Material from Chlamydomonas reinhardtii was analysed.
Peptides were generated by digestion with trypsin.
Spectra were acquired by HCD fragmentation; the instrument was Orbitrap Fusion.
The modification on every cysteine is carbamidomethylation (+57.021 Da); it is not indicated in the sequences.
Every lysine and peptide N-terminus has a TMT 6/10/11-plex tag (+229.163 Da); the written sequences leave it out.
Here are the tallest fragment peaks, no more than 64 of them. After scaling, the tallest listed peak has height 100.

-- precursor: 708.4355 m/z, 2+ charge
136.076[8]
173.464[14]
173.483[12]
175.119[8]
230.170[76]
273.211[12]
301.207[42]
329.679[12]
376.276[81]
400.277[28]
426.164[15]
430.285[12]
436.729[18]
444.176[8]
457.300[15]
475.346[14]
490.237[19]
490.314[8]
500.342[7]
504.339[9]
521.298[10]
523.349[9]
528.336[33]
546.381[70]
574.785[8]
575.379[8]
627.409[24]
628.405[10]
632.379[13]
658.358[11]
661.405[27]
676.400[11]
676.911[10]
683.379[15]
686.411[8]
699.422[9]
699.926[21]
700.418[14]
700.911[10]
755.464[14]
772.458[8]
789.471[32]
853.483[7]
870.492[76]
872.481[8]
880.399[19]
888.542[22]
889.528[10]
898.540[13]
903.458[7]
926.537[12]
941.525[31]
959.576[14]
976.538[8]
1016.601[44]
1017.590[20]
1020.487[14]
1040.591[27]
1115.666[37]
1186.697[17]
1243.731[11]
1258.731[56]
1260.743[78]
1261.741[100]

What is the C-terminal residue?
Lysine, written K.

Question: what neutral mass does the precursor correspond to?
It comes to 1414.856 Da, via (m/z − 1.00728) × 2.

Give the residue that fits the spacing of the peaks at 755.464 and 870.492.
The gap is 115.028, which matches aspartate (D), residue mass 115.027.

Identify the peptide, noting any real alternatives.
{"AVGAVQDAVK": "99%"}

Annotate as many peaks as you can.
376.28  y_1
230.17  whole tag
870.49  b_7
546.38  y_3
1016.60  y_8
301.21  b_1
1115.67  y_9
528.34  b_4
789.47  y_5
941.53  b_8
400.28  b_2
661.41  y_4
1040.59  b_9
627.41  b_5
888.54  y_6
699.93  prec-NH3²⁺
457.30  b_3
959.58  y_7
755.46  b_6
475.35  y_2
273.21  a_1
699.42  prec-H2O²⁺
500.34  a_4

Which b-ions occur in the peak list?
b1, b2, b3, b4, b5, b6, b7, b8 and b9.

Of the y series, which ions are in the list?
y1, y2, y3, y4, y5, y6, y7, y8 and y9.